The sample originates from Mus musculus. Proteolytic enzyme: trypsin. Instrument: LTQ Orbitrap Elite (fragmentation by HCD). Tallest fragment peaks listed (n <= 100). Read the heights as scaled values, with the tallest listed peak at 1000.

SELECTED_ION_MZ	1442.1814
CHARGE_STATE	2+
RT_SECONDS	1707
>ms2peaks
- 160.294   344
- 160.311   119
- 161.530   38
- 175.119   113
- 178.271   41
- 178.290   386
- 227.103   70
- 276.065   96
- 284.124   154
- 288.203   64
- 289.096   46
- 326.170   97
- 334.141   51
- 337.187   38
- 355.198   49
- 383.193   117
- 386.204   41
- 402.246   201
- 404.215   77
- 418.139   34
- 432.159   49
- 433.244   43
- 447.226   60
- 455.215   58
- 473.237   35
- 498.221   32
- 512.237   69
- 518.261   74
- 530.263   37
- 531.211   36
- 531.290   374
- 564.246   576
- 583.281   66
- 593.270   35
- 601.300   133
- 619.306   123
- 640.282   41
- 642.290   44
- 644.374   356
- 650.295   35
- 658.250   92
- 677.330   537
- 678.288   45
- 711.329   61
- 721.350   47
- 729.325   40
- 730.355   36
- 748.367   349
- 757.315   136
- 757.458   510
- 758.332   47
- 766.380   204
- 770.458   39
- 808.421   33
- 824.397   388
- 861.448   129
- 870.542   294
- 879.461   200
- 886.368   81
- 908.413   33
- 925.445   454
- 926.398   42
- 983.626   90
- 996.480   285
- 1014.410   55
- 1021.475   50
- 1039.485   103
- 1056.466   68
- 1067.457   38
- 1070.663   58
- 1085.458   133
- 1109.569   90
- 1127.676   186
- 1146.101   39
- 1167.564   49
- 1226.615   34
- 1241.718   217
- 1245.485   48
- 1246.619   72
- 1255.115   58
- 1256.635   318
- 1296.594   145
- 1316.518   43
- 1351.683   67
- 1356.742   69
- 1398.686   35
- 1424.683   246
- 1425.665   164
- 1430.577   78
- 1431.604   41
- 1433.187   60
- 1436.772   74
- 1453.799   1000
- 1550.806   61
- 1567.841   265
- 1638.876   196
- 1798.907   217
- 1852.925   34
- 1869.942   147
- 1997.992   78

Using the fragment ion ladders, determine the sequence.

In neutral form, the 2+ precursor at m/z 1442.1814 has a mass of 2882.348 Da.

y ions: C-terminus first, starting mass water plus a proton (19.018):
y1 175.119: +156.101 = R
y2 288.203: +113.084 = L/I
y3 402.246: +114.043 = N
y4 531.290: +129.044 = E
y5 644.374: +113.084 = L/I
y6 757.458: +113.084 = L/I
y7 870.542: +113.084 = L/I
y8 983.626: +113.084 = L/I
y9 1070.663: +87.037 = S
y10 1127.676: +57.013 = G
y11 1241.718: +114.042 = N
y12 1356.742: +115.024 = D
y13 1453.799: +97.057 = P
y14 1567.841: +114.042 = N
y15 1638.876: +71.035 = A
y16 1798.907: +160.031 = C(+57.02)
y17 1869.942: +71.035 = A
y18 1997.992: +128.050 = Q
MH+ exceeds the last y ion by 885.36, corresponding to a gap, left open

Beginning at a proton (1.007), read the b ions from the N-terminus:
b2 276.065: +275.058 = possibly C(+57.02) + D
b 432.159: +156.094 = possibly R, or G + V
b 658.250: +226.091 = possibly E + P
b 757.315: +99.065 = V
b 886.368: +129.053 = E
b 1014.410: +128.042 = Q
b 1085.458: +71.048 = A
b 1245.485: +160.027 = C(+57.02)
b 1316.518: +71.033 = A
b 1430.577: +114.059 = N

These singly charged ions give only part of the sequence: <gap 275.058><gap 156.094><gap 226.091>VEQAC[Carbamidomethyl]ANPDNGSLLLLENLR. L = Leu or Ile.

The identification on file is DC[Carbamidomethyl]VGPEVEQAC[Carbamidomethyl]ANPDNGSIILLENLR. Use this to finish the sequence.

275.058 Da is DC[Carbamidomethyl], whose residues add up to 275.058.
156.094 Da is VG, whose residues add up to 156.090.
226.091 Da is PE, whose residues add up to 226.095.
Peptide mass: 2882.354 Da (calculated).

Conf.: 0.99
Ions assigned:
y1 +R: 175.119
y2 +L: 288.203
y3 +N: 402.246
y4 +E: 531.290
y5 +L: 644.374
y6 +L: 757.458
y7 +I: 870.542
y8 +I: 983.626
y9 +S: 1070.663
y10 +G: 1127.676
y11 +N: 1241.718
y12 +D: 1356.742
y13 +P: 1453.799
y14 +N: 1567.841
y15 +A: 1638.876
y16 +C[Carbamidomethyl]: 1798.907
y17 +A: 1869.942
y18 +Q: 1997.992
y22++: 1226.615
y23++ +G: 1255.115
b2 +DC[Carbamidomethyl]: 276.065
b4 +VG: 432.159
b6 +PE: 658.250
b7 +V: 757.315
b8 +E: 886.368
b9 +Q: 1014.410
b10 +A: 1085.458
b11 +C[Carbamidomethyl]: 1245.485
b12 +A: 1316.518
b13 +N: 1430.577
y13-NH3: 1436.772
y14-NH3: 1550.806
y17-NH3: 1852.925
y23-NH3++: 1246.619
b10-H2O: 1067.457
a7: 729.325
prec-H2O++: 1433.187
int(PE): 227.103
int(GPE): 284.124
int(PEV): 326.170
int(VGPE): 383.193
int(PEVE): 455.215